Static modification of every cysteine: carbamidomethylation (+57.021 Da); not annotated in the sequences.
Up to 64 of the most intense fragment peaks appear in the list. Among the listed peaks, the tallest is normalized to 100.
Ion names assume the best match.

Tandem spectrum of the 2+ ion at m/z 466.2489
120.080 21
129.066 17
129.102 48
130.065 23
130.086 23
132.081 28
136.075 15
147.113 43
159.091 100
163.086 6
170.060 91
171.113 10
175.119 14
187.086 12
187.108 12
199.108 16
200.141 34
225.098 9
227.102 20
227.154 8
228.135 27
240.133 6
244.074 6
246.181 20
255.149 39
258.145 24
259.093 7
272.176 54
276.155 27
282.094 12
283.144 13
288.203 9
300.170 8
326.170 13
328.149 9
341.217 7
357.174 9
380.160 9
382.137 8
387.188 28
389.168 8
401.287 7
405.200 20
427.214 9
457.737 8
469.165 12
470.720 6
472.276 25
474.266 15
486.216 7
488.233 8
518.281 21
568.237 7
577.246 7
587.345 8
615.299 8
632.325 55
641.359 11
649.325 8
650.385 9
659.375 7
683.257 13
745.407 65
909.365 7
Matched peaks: y1 147.113, y2 276.155, y3 405.200, y4 518.281, y5 632.325, y6 745.407, b2 300.170, y1-H2O 129.102, y1-NH3 130.086, y2-H2O 258.145, y3-H2O 387.188, y5-NH3 615.299, a2 272.176, prec-NH3++ 457.737, int LNI 341.217, int NIE 357.174, int NIEE 486.216, imm W 159.091
Interpretation: WLNIEEK [0.99]
Theoretical neutral mass: 930.4811 Da | Precursor error: +2.3 ppm | Matched intensity: 45% | Protein match: Complement C5 (C5, P01031) | Protein's organism: Homo sapiens | Precursor neutral mass: 930.483 Da | Peptide ends: one end was not made by the enzyme

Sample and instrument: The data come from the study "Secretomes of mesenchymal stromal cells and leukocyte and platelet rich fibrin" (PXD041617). Sampled organism(s): Homo sapiens. Sample conditions: material: L-PRF conditioned medium; extract: conditioned medium, 3 kDa ultrafiltration. Proteins were cut into peptides with trypsin. Spectra were recorded on LTQ Orbitrap Elite using HCD fragmentation.